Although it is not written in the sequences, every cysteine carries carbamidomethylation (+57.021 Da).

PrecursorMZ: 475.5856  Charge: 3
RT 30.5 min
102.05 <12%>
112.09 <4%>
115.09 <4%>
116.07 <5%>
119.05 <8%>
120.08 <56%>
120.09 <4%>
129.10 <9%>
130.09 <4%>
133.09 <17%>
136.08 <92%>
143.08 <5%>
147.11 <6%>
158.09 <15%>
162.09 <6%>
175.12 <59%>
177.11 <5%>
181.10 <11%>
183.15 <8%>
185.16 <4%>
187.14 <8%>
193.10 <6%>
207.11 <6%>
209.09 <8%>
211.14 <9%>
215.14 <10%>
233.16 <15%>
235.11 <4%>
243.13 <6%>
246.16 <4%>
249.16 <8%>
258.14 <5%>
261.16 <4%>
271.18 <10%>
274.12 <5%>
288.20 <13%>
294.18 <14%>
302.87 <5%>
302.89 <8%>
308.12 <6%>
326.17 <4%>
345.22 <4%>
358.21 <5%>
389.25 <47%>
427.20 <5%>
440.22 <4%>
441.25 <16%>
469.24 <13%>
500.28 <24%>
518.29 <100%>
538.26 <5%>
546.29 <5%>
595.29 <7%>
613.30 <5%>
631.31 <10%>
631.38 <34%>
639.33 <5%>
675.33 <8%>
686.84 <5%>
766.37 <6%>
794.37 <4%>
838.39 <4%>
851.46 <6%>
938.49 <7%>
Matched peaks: 175.12 -> y1; 288.20 -> y2; 389.25 -> y3; 518.29 -> y4; 631.38 -> y5; 851.46 -> y7; 938.49 -> y8; 631.31 -> b6; 794.37 -> b7; 158.09 -> y1-NH3; 271.18 -> y2-NH3; 500.28 -> y4-H2O; 209.09 -> b2-H2O; 469.24 -> b4-H2O; 613.30 -> b6-H2O; 102.05 -> a1; 766.37 -> a7; 183.15 -> int PL-CO; 187.14 -> int TL-CO; 207.11 -> int FS-CO; 211.14 -> int PL; 215.14 -> int TL; 233.16 -> int LF-CO; 235.11 -> int FS; 243.13 -> int IE; 261.16 -> int LF; 308.12 -> int SGY; 358.21 -> int PLF; 112.09 -> imm R-NH3; 120.08 -> imm F; 136.08 -> imm Y
Candidate: EPLFSGYIETLR (firm)
Modifications: none; Elemental formula: C66H101N15O20; Share of listed intensity explained: 74%; Bond coverage: 8 of 11; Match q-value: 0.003; Termini: one end was not made by the enzyme

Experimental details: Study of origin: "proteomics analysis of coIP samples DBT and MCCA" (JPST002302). Sample origin: Mus musculus. Cleavage enzyme: trypsin. These are HCD spectra acquired on Q Exactive.